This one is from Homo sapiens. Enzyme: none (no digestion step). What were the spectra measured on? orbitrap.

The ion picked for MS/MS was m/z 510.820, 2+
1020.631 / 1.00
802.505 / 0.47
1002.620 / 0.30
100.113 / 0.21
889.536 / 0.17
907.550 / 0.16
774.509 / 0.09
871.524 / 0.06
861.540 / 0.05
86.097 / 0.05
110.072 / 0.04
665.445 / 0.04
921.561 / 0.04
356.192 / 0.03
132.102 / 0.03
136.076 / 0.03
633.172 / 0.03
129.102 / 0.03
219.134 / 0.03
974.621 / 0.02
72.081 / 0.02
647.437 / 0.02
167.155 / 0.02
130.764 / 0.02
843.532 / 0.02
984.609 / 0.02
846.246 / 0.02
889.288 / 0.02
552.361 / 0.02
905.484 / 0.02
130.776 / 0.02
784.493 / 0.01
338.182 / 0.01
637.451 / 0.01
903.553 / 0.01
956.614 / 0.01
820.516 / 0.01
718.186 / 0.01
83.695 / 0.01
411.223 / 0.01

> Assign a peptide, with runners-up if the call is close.
VPRAKIHSL
P(correct): 0.99
Not ruled out: none in contention

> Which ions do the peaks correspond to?
1020.631 (prec), 802.505 (b7), 889.536 (b8), 774.509 (a7), 871.524 (b8-H2O), 861.540 (a8), 86.097 (imm(L/I)), 110.072 (imm(H)), 665.445 (b6), 921.561 (y8), 356.192 (y3), 132.102 (y1), 219.134 (y2), 72.081 (imm(V)), 647.437 (b6-H2O), 552.361 (b5), 784.493 (b7-H2O), 338.182 (y3-H2O), 637.451 (a6), 903.553 (y8-H2O)

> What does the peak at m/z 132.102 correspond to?
mz=132.102; ion=y1; description=the last residue (L), charge 1+